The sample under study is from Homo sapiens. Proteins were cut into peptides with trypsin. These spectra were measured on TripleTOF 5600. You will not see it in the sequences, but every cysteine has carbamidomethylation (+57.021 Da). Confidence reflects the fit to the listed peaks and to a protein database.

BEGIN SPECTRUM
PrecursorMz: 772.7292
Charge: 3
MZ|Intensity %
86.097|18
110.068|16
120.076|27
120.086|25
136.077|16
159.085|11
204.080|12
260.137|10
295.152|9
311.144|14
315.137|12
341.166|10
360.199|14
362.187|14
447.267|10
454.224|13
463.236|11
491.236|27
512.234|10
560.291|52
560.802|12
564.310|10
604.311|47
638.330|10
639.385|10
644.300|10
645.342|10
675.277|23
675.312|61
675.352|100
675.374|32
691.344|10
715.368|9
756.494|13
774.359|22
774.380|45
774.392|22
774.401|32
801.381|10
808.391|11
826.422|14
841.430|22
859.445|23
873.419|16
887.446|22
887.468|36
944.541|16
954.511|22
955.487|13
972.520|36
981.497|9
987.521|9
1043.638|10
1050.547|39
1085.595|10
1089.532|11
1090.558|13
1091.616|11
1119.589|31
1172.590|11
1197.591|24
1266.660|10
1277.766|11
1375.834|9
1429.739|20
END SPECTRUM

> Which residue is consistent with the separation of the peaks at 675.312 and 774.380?
The spacing comes out at 99.068. That corresponds to valine (V), residue mass 99.068.

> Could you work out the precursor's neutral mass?
2315.166 Da [(m/z − 1.00728) × 3].

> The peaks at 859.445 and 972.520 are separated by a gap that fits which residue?
The gap equals 113.075 and corresponds to leucine or isoleucine (L/I), which has a residue mass of 113.084.

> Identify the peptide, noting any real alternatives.
1. [-17.0265]-QLHELAPSIFFYLVDAEQGR (very high)

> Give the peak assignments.
b6 675.352
y6 675.312
b10^2 560.291
b5 604.311
y7 774.380
y9 1050.547
y8 887.468
b9 972.520
b10 1119.589
b4 491.236
y10 1197.591
b8 859.445
b9-H2O 954.511
b8-H2O 841.430
b12 1429.739
L/I immonium 86.097
Y immonium 136.077
internal-FY 311.144
b3 362.187
y3 360.199
b9-NH3 955.487
a4 463.236
b11 1266.660
b12^2 715.368

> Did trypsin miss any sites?
It has none.

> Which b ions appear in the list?
b3, b4, b5, b6, b8, b9, b10, b11 and b12.